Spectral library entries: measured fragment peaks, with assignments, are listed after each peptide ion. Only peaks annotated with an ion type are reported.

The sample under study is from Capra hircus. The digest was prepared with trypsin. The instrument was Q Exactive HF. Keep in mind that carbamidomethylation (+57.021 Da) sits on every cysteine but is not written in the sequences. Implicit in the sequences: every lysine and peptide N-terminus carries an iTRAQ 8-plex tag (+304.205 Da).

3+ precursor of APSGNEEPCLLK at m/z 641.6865
102.0550,267 [Imm-E]
133.0433,94 [Imm-C(cam)]
305.2093,323 [cleaved tag]
348.2523,77 [a1]
356.1570,85 [internal-PSGN]
371.1737,156 [internal-PCL]
376.2448,999 [b1]
451.3145,704 [y1]
467.7870,106 [y5++]
485.2016,86 [internal-PSGNE]
560.3378,54 [b3]
564.3970,313 [y2]
614.2400,58 [internal-PSGNEE]
677.4881,134 [y3]
731.3989,131 [b5]
837.5106,59 [y4]
860.4398,110 [b6]
934.5729,176 [y5]
989.4902,156 [b7]
Estimated probability: 99%

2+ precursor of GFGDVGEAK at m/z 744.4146
102.0548,65 [Imm-E]
362.2296,555 [b1]
451.3145,220 [y1]
481.3024,221 [a2]
509.2995,246 [b2]
522.3522,193 [y2]
566.3187,146 [b3]
651.3948,38 [y3]
681.3472,999 [b4]
708.4175,131 [y4]
752.4233,77 [a5]
780.4150,203 [b5]
807.4851,140 [y5]
837.4338,196 [b6]
922.4944,43 [y6]
938.4852,103 [a7]
966.4782,193 [b7]
979.5416,55 [y7]
1019.4940,48 [b8-H2O]
1037.5198,72 [b8]
1126.5844,63 [y8]
Estimated probability: 99%

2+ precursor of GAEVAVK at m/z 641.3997
300.1559,52 [internal-AEV]
305.2083,139 [cleaved tag]
362.2303,415 [b1]
405.2715,172 [a2]
433.2674,357 [b2]
451.3150,461 [y1]
534.3180,191 [a3]
550.3839,189 [y2]
562.3104,999 [b3]
621.4200,205 [y3]
661.3782,610 [b4]
704.4229,79 [a5]
714.4027,32 [b5-H2O]
720.4885,94 [y4]
732.4156,861 [b5]
831.4838,311 [b6]
Estimated probability: 99%

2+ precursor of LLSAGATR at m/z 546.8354
112.0868,186 [Imm-R-NH3]
158.0924,284 [y1-NH3]
175.1189,825 [y1]
216.0978,116 [internal-SAG]
230.1134,60 [internal-GAT]
259.1406,424 [y2-NH3]
276.1655,75 [y2]
287.1355,123 [internal-SAGA]
330.1792,94 [y3-NH3]
347.2030,57 [y3]
387.1999,141 [y4-NH3]
390.2974,147 [a1]
404.2237,176 [y4]
418.2935,829 [b1]
458.2350,80 [y5-NH3]
475.2625,261 [y5]
531.3763,222 [b2]
562.2943,714 [y6]
600.4000,129 [b3-H2O]
618.4120,141 [b3]
657.3712,76 [y7-H2O]
658.3560,66 [y7-NH3]
675.3791,999 [y7]
689.4457,62 [b4]
746.4686,265 [b5]
817.5097,110 [b6]
Estimated probability: 99%